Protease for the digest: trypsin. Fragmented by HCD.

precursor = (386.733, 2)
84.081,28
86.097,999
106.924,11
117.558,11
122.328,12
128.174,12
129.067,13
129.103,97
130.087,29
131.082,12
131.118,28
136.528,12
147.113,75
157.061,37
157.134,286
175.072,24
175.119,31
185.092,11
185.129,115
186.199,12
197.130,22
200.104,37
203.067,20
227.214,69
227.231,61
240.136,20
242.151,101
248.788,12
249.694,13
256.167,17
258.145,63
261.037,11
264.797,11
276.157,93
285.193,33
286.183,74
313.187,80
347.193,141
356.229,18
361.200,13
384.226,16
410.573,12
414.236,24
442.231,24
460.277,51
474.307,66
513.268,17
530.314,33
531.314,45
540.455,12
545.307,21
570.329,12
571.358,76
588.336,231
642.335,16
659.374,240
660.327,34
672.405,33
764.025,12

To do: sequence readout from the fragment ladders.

For precursor m/z 386.733 and charge 2+: neutral mass 771.451 Da.

Here is the y series, read from the C-terminus and starting from water plus a proton (19.018):
y1 147.113: +128.095 = K
y2 276.157: +129.044 = E
y3 347.193: +71.036 = A
y4 460.277: +113.084 = L/I
y5 531.314: +71.037 = A
y6 588.336: +57.022 = G
y7 659.374: +71.038 = A
How far from the last y ion to MH+? 113.08 = L/I

b ladder as read from the N-terminus, with a proton (1.007) as the base:
b2 185.129: +184.122 = perhaps A + L/I (order unknown)
b3 242.151: +57.022 = G
b4 313.187: +71.036 = A

Assigned peptide LAGALAEK, theoretical mass 771.449 Da. The steps do not tell L from I, so the letters chosen there are not shown by the ladders.

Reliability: near certain
Labelled peaks: 84.081: immonium K-NH3 | 86.097: immonium L/I | 129.067: int. AG | 129.103: y1-H2O | 130.087: y1-NH3 | 147.113: y1 | 157.134: a2 | 185.129: b2 | 200.104: int. AGA | 242.151: b3 | 256.167: int. ALA | 258.145: y2-H2O | 276.157: y2 | 285.193: a4 | 313.187: b4 | 347.193: y3 | 460.277: y4 | 531.314: y5 | 570.329: y6-H2O | 588.336: y6 | 659.374: y7